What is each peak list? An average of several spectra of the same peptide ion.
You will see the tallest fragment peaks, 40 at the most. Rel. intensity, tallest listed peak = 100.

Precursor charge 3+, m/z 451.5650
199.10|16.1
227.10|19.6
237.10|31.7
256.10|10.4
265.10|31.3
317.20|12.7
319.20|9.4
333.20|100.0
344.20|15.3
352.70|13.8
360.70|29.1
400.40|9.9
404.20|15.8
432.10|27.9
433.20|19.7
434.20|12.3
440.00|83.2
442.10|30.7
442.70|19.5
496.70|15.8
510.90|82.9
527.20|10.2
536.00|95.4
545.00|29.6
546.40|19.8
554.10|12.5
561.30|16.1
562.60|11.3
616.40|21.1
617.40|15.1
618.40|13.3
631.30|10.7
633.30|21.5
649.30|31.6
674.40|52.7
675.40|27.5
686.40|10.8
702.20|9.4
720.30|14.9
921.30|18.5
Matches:
- TYAAEIASNVSAR - 99%
Elemental formula: C57H93N17O21 | Monoisotopic mass: 1351.6732 Da | Share of listed intensity explained: 58% | Bonds covered: 7 of 12 | Protein's organism: Schizosaccharomyces pombe | Order not shown by the fragments: T1-Y2, A3-I6, A12-R13
Identified fragments:
237.10: a2
265.10: b2
317.20: y6++
333.20: y3
352.70: y7++
360.70: b7++
400.40: y8-H2O++
404.20: b8++
432.10: y4
510.90: b10++
536.00: b5 or y11-H2O++
545.00: y11++
546.40: y5
554.10: b11++
631.30: b6-H2O
633.30: y6
649.30: b6
720.30: b7
921.30: b9

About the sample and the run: The sample comes from Schizosaccharomyces pombe. Tandem mass spectra were obtained by CID. Fragments were measured at unit resolution, so match them within 0.5 m/z.